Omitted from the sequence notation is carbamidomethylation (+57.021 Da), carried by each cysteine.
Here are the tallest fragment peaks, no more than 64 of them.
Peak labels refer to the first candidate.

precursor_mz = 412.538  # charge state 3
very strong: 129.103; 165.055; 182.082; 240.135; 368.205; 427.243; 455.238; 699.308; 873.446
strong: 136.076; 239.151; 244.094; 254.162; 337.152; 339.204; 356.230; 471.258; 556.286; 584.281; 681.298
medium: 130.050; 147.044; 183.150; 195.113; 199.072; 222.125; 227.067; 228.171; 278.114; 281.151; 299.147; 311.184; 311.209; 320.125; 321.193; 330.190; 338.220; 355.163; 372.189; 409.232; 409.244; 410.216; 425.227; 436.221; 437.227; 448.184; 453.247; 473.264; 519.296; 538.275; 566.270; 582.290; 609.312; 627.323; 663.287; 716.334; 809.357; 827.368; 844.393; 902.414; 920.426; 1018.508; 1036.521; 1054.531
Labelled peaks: y1 (182.082); y2 (281.151); y3 (409.244); b2 (254.162); b3 (311.184); b4 (368.205); b5 (455.238); b6 (584.281); b7 (699.308); b8 (827.368); b10 (1054.531); y4-H2O (519.296); b5-H2O (437.227); b6-H2O (566.270); b7-H2O (681.298); b8-H2O (809.357); b10-H2O (1036.521); a5 (427.243); a6 (556.286); internal QKV (356.230); internal DQK (372.189); internal DQKV (471.258); Y immonium (136.076)
Best hit: PRGGSEDQKVY (99%)
Calculated mass: 1234.5942 Da; Share of listed intensity explained: 55%; Bonds covered: 9 of 10; Precursor neutral mass: 1234.592 Da

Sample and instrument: Species of origin: Caenorhabditis elegans. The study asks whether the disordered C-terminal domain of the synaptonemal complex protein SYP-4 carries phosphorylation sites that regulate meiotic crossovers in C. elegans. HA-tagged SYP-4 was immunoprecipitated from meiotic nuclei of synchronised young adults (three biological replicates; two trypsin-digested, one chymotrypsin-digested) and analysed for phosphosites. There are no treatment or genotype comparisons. Sample conditions: strain: syp-4::ha(ie29); gfp::cosa-1(meIs8); genotype: HA-tagged SYP-4, GFP-tagged COSA-1; material: meiotic nuclei from germline; time: young adult (48 hours after L1); medium: peptone-enriched nematode growth medium with E. coli OP50; treatment: bait: anti-HA antibody (SYP-4::HA); extract: anti-HA immunoprecipitation, in-gel digestion. Proteins were proteolysed with chymotrypsin.